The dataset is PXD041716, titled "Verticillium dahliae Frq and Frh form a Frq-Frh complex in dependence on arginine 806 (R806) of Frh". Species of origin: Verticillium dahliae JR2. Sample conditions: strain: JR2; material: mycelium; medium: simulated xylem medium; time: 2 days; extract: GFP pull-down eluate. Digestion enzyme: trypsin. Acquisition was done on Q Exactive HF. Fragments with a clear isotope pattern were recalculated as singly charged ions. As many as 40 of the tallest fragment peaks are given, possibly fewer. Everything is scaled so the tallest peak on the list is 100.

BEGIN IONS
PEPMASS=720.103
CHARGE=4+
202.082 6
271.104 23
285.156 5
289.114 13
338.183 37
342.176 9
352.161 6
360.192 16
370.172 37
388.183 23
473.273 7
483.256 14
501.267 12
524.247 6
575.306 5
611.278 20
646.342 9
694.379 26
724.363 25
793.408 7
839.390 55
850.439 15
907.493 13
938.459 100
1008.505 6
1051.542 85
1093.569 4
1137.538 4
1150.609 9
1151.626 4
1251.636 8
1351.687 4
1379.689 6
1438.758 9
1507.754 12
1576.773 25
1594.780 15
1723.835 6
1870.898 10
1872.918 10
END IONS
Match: KNVTSPNGTTHAGLQSFEASGFADVVDK
P(correct): 60%
Alternatives: anything else (40%)
Peak identities: b16-NH3 = 1576.77; b7-NH3 = 724.36; y8 = 850.44; y15-H2O = 1594.78; y6 = 646.34; y7 = 793.41; b17-NH3 = 1723.84; y10 = 1008.51; y5 = 575.31; y11 = 1137.54